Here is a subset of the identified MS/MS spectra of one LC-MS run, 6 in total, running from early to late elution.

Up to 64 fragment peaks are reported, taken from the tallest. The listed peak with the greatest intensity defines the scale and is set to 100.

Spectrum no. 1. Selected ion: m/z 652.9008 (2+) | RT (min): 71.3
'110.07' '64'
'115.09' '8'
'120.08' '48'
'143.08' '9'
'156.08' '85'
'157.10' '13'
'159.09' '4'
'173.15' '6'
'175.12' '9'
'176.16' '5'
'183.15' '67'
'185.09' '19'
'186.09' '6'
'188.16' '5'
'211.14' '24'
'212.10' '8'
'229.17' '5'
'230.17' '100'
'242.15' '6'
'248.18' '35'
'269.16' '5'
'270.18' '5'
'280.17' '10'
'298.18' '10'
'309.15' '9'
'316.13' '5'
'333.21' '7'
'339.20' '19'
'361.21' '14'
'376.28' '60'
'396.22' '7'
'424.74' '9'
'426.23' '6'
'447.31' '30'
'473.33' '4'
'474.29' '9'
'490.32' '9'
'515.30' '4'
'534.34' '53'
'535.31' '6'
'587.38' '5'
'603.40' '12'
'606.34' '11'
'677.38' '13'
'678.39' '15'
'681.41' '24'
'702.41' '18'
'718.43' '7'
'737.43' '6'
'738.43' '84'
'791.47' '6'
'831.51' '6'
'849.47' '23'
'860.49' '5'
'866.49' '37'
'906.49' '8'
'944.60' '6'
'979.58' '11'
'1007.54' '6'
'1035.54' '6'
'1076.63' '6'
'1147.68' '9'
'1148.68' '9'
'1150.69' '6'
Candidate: [TMT6plex]-MLLDLNK[TMT6plex] [fairly confident]
Labelled peaks:
'110.07' '64' = none
'115.09' '8' = none
'120.08' '48' = none
'143.08' '9' = none
'156.08' '85' = none
'157.10' '13' = none
'159.09' '4' = none
'173.15' '6' = none
'175.12' '9' = none
'176.16' '5' = none
'183.15' '67' = none
'185.09' '19' = none
'186.09' '6' = none
'188.16' '5' = none
'211.14' '24' = none
'212.10' '8' = none
'229.17' '5' = none
'230.17' '100' = whole tag
'242.15' '6' = none
'248.18' '35' = none
'269.16' '5' = none
'270.18' '5' = none
'280.17' '10' = none
'298.18' '10' = none
'309.15' '9' = none
'316.13' '5' = none
'333.21' '7' = a1
'339.20' '19' = none
'361.21' '14' = b1
'376.28' '60' = y1
'396.22' '7' = none
'424.74' '9' = none
'426.23' '6' = none
'447.31' '30' = none
'473.33' '4' = none
'474.29' '9' = b2
'490.32' '9' = y2
'515.30' '4' = none
'534.34' '53' = none
'535.31' '6' = none
'587.38' '5' = b3
'603.40' '12' = y3
'606.34' '11' = none
'677.38' '13' = none
'678.39' '15' = none
'681.41' '24' = none
'702.41' '18' = b4
'718.43' '7' = y4
'737.43' '6' = none
'738.43' '84' = none
'791.47' '6' = none
'831.51' '6' = y5
'849.47' '23' = none
'860.49' '5' = none
'866.49' '37' = none
'906.49' '8' = none
'944.60' '6' = y6
'979.58' '11' = none
'1007.54' '6' = none
'1035.54' '6' = none
'1076.63' '6' = none
'1147.68' '9' = none
'1148.68' '9' = none
'1150.69' '6' = none

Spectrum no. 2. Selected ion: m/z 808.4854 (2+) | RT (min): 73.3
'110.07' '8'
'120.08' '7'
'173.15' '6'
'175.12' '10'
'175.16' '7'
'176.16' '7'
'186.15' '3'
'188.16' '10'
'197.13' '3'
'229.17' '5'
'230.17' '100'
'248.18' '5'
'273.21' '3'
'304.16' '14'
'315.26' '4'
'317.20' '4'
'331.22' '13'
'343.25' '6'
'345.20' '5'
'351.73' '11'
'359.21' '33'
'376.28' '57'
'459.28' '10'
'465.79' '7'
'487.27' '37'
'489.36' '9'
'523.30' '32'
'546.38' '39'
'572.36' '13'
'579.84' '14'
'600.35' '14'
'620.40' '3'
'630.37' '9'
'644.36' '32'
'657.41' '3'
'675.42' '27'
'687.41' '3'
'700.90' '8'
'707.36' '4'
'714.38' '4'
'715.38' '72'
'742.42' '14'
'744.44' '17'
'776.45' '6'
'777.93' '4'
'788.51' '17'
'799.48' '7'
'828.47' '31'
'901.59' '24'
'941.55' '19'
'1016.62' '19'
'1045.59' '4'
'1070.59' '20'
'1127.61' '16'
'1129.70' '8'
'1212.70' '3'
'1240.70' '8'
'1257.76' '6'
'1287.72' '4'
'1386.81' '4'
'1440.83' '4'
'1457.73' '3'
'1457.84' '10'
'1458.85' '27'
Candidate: [TMT6plex]-EQIDIIEGIK[TMT6plex] [confident]
Labelled peaks:
'110.07' '8' = none
'120.08' '7' = none
'173.15' '6' = none
'175.12' '10' = none
'175.16' '7' = none
'176.16' '7' = none
'186.15' '3' = none
'188.16' '10' = none
'197.13' '3' = none
'229.17' '5' = none
'230.17' '100' = whole tag
'248.18' '5' = none
'273.21' '3' = none
'304.16' '14' = none
'315.26' '4' = none
'317.20' '4' = none
'331.22' '13' = a1
'343.25' '6' = none
'345.20' '5' = none
'351.73' '11' = none
'359.21' '33' = b1
'376.28' '57' = y1
'459.28' '10' = a2
'465.79' '7' = none
'487.27' '37' = b2
'489.36' '9' = y2
'523.30' '32' = none
'546.38' '39' = y3
'572.36' '13' = a3
'579.84' '14' = none
'600.35' '14' = b3
'620.40' '3' = none
'630.37' '9' = none
'644.36' '32' = none
'657.41' '3' = y4-H2O
'675.42' '27' = y4
'687.41' '3' = none
'700.90' '8' = none
'707.36' '4' = none
'714.38' '4' = none
'715.38' '72' = b4
'742.42' '14' = none
'744.44' '17' = none
'776.45' '6' = none
'777.93' '4' = none
'788.51' '17' = y5
'799.48' '7' = p-H2O++
'828.47' '31' = b5
'901.59' '24' = y6
'941.55' '19' = b6
'1016.62' '19' = y7
'1045.59' '4' = none
'1070.59' '20' = b7
'1127.61' '16' = b8
'1129.70' '8' = y8
'1212.70' '3' = a9
'1240.70' '8' = b9
'1257.76' '6' = y9
'1287.72' '4' = none
'1386.81' '4' = none
'1440.83' '4' = none
'1457.73' '3' = none
'1457.84' '10' = none
'1458.85' '27' = none

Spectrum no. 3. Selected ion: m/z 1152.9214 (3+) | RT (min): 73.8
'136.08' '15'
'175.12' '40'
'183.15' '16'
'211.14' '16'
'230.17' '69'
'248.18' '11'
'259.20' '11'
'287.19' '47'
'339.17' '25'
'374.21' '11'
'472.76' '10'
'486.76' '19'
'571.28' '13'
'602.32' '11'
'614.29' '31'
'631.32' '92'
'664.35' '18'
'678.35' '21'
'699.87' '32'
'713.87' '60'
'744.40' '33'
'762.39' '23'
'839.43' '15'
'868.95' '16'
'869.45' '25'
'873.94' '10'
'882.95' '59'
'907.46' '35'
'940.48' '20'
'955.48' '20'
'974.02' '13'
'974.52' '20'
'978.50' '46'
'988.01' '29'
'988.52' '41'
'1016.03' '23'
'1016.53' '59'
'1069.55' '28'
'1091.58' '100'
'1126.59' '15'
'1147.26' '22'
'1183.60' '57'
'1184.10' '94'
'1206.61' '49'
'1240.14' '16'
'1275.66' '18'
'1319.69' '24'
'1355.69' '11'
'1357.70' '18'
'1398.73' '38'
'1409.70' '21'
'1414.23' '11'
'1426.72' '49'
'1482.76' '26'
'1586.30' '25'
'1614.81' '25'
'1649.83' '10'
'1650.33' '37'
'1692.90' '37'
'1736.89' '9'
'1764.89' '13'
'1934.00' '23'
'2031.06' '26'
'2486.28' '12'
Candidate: [TMT6plex]-GPSGSGGSRPGASAAPPGSPIYLDLAYLPSGGSAR [confident]
Labelled peaks:
'136.08' '15' = Imm-Y
'175.12' '40' = y1
'183.15' '16' = internal PI-CO
'211.14' '16' = internal PI
'230.17' '69' = whole tag
'248.18' '11' = none
'259.20' '11' = a1
'287.19' '47' = b1
'339.17' '25' = internal PPGS
'374.21' '11' = internal PIY
'472.76' '10' = none
'486.76' '19' = b9++
'571.28' '13' = none
'602.32' '11' = internal PIYLD
'614.29' '31' = y7-NH3
'631.32' '92' = y7
'664.35' '18' = none
'678.35' '21' = b14++
'699.87' '32' = none
'713.87' '60' = b15++
'744.40' '33' = y8
'762.39' '23' = b16++
'839.43' '15' = b18++
'868.95' '16' = none
'869.45' '25' = none
'873.94' '10' = b19-H2O++
'882.95' '59' = b19++
'907.46' '35' = y9
'940.48' '20' = none
'955.48' '20' = b9-NH3
'974.02' '13' = none
'974.52' '20' = none
'978.50' '46' = y10
'988.01' '29' = b21++
'988.52' '41' = b21++ 13C
'1016.03' '23' = y20++
'1016.53' '59' = none
'1069.55' '28' = none
'1091.58' '100' = y11
'1126.59' '15' = b11
'1147.26' '22' = p-NH3+++
'1183.60' '57' = b24++
'1184.10' '94' = b24++ 13C
'1206.61' '49' = y12
'1240.14' '16' = b25++
'1275.66' '18' = b26++
'1319.69' '24' = y13
'1355.69' '11' = b14
'1357.70' '18' = none
'1398.73' '38' = a15
'1409.70' '21' = b15-NH3
'1414.23' '11' = none
'1426.72' '49' = b15
'1482.76' '26' = y14
'1586.30' '25' = none
'1614.81' '25' = none
'1649.83' '10' = none
'1650.33' '37' = none
'1692.90' '37' = y16
'1736.89' '9' = a19
'1764.89' '13' = b19
'1934.00' '23' = y19
'2031.06' '26' = y20
'2486.28' '12' = none

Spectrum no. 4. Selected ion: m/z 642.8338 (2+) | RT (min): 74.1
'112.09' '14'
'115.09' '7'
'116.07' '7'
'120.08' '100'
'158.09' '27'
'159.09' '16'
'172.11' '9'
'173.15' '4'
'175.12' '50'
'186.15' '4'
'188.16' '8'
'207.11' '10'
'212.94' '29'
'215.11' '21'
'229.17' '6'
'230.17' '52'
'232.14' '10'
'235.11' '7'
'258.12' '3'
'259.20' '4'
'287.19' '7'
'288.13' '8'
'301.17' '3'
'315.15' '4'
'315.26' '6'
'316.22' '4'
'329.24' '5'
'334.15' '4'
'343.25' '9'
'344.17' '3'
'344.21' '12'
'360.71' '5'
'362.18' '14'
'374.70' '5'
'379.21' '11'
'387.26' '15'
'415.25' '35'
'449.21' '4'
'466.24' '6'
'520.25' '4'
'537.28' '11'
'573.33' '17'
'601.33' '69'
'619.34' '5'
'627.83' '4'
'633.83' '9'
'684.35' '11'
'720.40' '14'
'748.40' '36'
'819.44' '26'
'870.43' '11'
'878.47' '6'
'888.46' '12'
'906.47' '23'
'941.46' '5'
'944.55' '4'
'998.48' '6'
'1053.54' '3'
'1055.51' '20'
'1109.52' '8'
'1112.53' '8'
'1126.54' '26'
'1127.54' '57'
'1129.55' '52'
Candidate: [TMT6plex]-GGAWFASFGR [confident]
Labelled peaks:
'112.09' '14' = Imm-R-NH3
'115.09' '7' = none
'116.07' '7' = none
'120.08' '100' = Imm-F
'158.09' '27' = y1-NH3
'159.09' '16' = Imm-W
'172.11' '9' = none
'173.15' '4' = none
'175.12' '50' = y1
'186.15' '4' = none
'188.16' '8' = none
'207.11' '10' = internal SF-CO
'212.94' '29' = none
'215.11' '21' = y2-NH3
'229.17' '6' = none
'230.17' '52' = whole tag
'232.14' '10' = y2
'235.11' '7' = internal SF
'258.12' '3' = internal AW
'259.20' '4' = a1
'287.19' '7' = b1
'288.13' '8' = none
'301.17' '3' = none
'315.15' '4' = internal GAW
'315.26' '6' = none
'316.22' '4' = a2
'329.24' '5' = none
'334.15' '4' = internal WF
'343.25' '9' = none
'344.17' '3' = none
'344.21' '12' = b2
'360.71' '5' = none
'362.18' '14' = y3-NH3
'374.70' '5' = none
'379.21' '11' = y3
'387.26' '15' = a3
'415.25' '35' = b3
'449.21' '4' = y4-NH3
'466.24' '6' = y4
'520.25' '4' = y5-NH3
'537.28' '11' = y5
'573.33' '17' = a4
'601.33' '69' = b4
'619.34' '5' = none
'627.83' '4' = none
'633.83' '9' = p-H2O++
'684.35' '11' = y6
'720.40' '14' = a5
'748.40' '36' = b5
'819.44' '26' = b6
'870.43' '11' = y7
'878.47' '6' = a7
'888.46' '12' = b7-H2O
'906.47' '23' = b7
'941.46' '5' = y8
'944.55' '4' = none
'998.48' '6' = y9
'1053.54' '3' = b8
'1055.51' '20' = none
'1109.52' '8' = none
'1112.53' '8' = none
'1126.54' '26' = none
'1127.54' '57' = none
'1129.55' '52' = none

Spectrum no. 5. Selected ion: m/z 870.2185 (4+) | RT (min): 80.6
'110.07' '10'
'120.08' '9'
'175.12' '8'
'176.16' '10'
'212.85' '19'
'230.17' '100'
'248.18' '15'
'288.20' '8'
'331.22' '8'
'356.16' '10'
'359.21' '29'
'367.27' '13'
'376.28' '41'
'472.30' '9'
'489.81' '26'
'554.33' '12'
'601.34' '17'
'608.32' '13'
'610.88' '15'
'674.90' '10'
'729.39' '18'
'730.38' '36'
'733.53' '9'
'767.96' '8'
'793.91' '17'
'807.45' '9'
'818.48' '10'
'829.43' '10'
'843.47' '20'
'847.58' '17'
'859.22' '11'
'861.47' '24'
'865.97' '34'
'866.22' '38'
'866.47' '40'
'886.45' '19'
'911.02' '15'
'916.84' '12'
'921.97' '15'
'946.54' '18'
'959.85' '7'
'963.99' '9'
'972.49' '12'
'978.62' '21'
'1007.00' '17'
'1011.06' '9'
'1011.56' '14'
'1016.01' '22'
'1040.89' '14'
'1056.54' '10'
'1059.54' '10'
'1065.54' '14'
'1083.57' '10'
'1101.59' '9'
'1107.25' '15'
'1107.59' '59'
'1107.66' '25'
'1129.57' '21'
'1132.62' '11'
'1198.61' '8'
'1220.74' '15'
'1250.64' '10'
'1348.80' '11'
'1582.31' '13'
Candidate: [TMT6plex]-ELEEISERLEEAGGATSVQIEMNK[TMT6plex]K[TMT6plex] [confident]
Labelled peaks:
'110.07' '10' = none
'120.08' '9' = none
'175.12' '8' = none
'176.16' '10' = none
'212.85' '19' = none
'230.17' '100' = whole tag
'248.18' '15' = none
'288.20' '8' = none
'331.22' '8' = a1
'356.16' '10' = none
'359.21' '29' = b1
'367.27' '13' = y2++
'376.28' '41' = y1
'472.30' '9' = b2
'489.81' '26' = y4++
'554.33' '12' = y5++
'601.34' '17' = b3
'608.32' '13' = b8++
'610.88' '15' = y6++
'674.90' '10' = y7++
'729.39' '18' = b10++
'730.38' '36' = b4
'733.53' '9' = y2
'767.96' '8' = y9++
'793.91' '17' = b11++
'807.45' '9' = none
'818.48' '10' = y10++
'829.43' '10' = b12++
'843.47' '20' = b5
'847.58' '17' = y3
'859.22' '11' = none
'861.47' '24' = none
'865.97' '34' = p-NH3++++
'866.22' '38' = p-NH3++++ 13C
'866.47' '40' = p-NH3++++ 13C2
'886.45' '19' = b14++
'911.02' '15' = y13++
'916.84' '12' = y21+++
'921.97' '15' = b15++
'946.54' '18' = y14++
'959.85' '7' = y22+++
'963.99' '9' = none
'972.49' '12' = b16++
'978.62' '21' = y4
'1007.00' '17' = b17-H2O++
'1011.06' '9' = y15++
'1011.56' '14' = y15++ 13C
'1016.01' '22' = b17++
'1040.89' '14' = none
'1056.54' '10' = b18-H2O++
'1059.54' '10' = b7
'1065.54' '14' = b18++
'1083.57' '10' = none
'1101.59' '9' = none
'1107.25' '15' = none
'1107.59' '59' = none
'1107.66' '25' = y5
'1129.57' '21' = b19++
'1132.62' '11' = none
'1198.61' '8' = b8-NH3
'1220.74' '15' = y6
'1250.64' '10' = b21++
'1348.80' '11' = y7
'1582.31' '13' = none

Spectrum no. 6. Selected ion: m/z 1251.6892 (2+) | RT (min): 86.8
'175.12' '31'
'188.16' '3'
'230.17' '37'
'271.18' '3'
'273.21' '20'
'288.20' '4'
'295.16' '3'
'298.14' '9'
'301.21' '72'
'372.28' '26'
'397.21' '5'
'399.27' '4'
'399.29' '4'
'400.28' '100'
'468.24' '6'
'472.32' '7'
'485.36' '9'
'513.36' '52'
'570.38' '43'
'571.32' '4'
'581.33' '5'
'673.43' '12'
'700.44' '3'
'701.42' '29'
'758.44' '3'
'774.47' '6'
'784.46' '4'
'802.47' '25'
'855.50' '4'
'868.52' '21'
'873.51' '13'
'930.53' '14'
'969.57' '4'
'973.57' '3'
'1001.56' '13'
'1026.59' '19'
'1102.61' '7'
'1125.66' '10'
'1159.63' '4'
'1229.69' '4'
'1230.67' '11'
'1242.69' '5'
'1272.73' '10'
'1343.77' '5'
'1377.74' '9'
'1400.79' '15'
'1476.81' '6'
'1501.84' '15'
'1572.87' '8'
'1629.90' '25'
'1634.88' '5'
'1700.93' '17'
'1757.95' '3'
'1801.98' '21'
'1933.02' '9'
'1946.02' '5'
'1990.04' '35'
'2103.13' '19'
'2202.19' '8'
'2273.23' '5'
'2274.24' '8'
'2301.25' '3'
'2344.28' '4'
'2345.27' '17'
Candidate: [TMT6plex]-AVIGMTAGATGAFVGTPAEVALIR [confident]
Labelled peaks:
'175.12' '31' = y1
'188.16' '3' = none
'230.17' '37' = whole tag
'271.18' '3' = y2-NH3
'273.21' '20' = a1
'288.20' '4' = y2
'295.16' '3' = none
'298.14' '9' = internal PAE
'301.21' '72' = b1
'372.28' '26' = a2
'397.21' '5' = internal PAEV
'399.27' '4' = none
'399.29' '4' = none
'400.28' '100' = b2
'468.24' '6' = internal PAEVA
'472.32' '7' = y4
'485.36' '9' = a3
'513.36' '52' = b3
'570.38' '43' = b4
'571.32' '4' = none
'581.33' '5' = internal PAEVAL
'673.43' '12' = a5
'700.44' '3' = y6
'701.42' '29' = b5
'758.44' '3' = none
'774.47' '6' = a6
'784.46' '4' = b6-H2O
'802.47' '25' = b6
'855.50' '4' = b7-H2O
'868.52' '21' = y8
'873.51' '13' = b7
'930.53' '14' = b8
'969.57' '4' = y9
'973.57' '3' = a9
'1001.56' '13' = b9
'1026.59' '19' = y10
'1102.61' '7' = b10
'1125.66' '10' = y11
'1159.63' '4' = b11
'1229.69' '4' = none
'1230.67' '11' = b12
'1242.69' '5' = p-H2O++
'1272.73' '10' = y12
'1343.77' '5' = y13
'1377.74' '9' = b13
'1400.79' '15' = y14
'1476.81' '6' = b14
'1501.84' '15' = y15
'1572.87' '8' = y16
'1629.90' '25' = y17
'1634.88' '5' = b16
'1700.93' '17' = y18
'1757.95' '3' = none
'1801.98' '21' = y19
'1933.02' '9' = y20
'1946.02' '5' = none
'1990.04' '35' = y21
'2103.13' '19' = y22
'2202.19' '8' = y23
'2273.23' '5' = none
'2274.24' '8' = none
'2301.25' '3' = none
'2344.28' '4' = none
'2345.27' '17' = none

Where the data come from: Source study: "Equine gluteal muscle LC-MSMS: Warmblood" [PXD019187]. Source species: Equus caballus. Sample details: strain: Warmblood; material: gluteus medius muscle; mixed groups: myofibrillar myopathy and control horses in one TMT10 set; extract: RIPA buffer protein extract, tryptic peptides. The digesting enzyme was trypsin. Spectra were acquired on Q Exactive HF.